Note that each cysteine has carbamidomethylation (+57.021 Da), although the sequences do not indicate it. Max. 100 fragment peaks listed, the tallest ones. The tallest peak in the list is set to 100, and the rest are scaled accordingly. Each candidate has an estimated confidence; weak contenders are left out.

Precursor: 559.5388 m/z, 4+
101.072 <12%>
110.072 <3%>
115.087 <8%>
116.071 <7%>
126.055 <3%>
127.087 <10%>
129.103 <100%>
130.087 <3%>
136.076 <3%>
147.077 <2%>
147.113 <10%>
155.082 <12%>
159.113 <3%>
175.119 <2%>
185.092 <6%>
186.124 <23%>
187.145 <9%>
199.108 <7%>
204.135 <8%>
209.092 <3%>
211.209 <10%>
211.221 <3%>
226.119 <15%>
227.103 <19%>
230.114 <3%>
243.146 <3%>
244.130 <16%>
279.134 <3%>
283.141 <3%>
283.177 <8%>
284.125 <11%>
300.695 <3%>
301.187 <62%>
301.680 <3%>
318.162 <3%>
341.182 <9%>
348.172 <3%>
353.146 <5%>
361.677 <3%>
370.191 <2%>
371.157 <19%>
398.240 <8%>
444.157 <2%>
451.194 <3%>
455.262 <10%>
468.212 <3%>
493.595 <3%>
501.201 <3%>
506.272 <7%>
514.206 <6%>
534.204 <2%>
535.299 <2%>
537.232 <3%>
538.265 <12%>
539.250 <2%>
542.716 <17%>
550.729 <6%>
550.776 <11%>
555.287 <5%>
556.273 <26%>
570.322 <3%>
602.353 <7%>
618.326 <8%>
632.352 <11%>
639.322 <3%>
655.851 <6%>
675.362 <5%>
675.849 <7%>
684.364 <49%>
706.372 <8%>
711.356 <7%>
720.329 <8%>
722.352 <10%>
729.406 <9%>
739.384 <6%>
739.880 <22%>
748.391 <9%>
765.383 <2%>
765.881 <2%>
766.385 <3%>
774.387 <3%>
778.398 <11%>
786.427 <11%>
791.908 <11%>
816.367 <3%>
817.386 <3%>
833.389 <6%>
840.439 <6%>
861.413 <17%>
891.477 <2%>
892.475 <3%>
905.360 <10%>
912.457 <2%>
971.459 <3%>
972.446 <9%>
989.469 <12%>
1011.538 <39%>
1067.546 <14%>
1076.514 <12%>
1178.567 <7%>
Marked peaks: 101.072: imm(Q), 110.072: imm(H), 127.087: internal GP-CO, 129.103: y(1)-H2O, 130.087: y(1)-NH3, 147.113: y(1), 155.082: internal GP, 185.092: internal SP, 186.124: b(2), 199.108: internal PE-CO, 204.135: y(2), 209.092: internal PE-H2O, 226.119: b(5)-H2O^2, 227.103: internal PE, 243.146: internal NK, 283.141: internal PQG, 283.177: b(3), 284.125: internal PEG, 301.187: y(3), 318.162: b(7)-H2O^2, 361.677: b(8)-H2O^2, 371.157: internal PEGS, 468.212: internal PEGSP, 506.272: y(10)^2, 535.299: y(5), 538.265: b(6)-H2O, 539.250: b(6)-NH3, 556.273: b(6), 570.322: y(11)^2, 632.352: y(6), 655.851: y(13)^2, 675.849: y(14)-NH3^2, 684.364: y(14)^2, 722.352: b(8)-H2O, 729.406: y(7), 739.880: y(15)-NH3^2, 748.391: y(15)^2, 786.427: y(8), 791.908: y(16)^2, 840.439: y(17)^2, 912.457: y(19)^2, 1011.538: y(10)
Sequence: GKPEGSPSQGGNKPQGPPPHPGK
Conf.: 99%
Molecular formula: C96H151N31O31; Calculated monoisotopic mass: 2234.1192 Da; Mass error: +3.1 ppm; Intensity explained: 63%; Cleavages seen: 17 of 22; Stretches of unproven order: G1-K2, G5-S6, G11-N12, P14-Q15, P19-H20
Likely interfering peptide: KQNEYGPPGK (2+), giving 398.240: y(4), 455.262: y(5), 618.326: y(6), 720.329: b(6), 817.386: b(7), 861.413: y(8), 971.459: b(9), 989.469: y(9)

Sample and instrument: The sample analysed here came from Homo sapiens. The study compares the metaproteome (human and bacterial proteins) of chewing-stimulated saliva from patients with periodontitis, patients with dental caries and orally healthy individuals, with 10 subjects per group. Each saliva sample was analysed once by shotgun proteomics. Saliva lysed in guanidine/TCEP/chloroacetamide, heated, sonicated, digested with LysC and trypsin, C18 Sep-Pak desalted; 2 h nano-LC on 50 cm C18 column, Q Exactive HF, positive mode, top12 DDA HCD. Experimental condition: material: stimulated saliva; extract: LysC and trypsin digest; method: nano-LC C18 reversed phase, Q Exactive HF, top12 DDA HCD. Fragmented using HCD.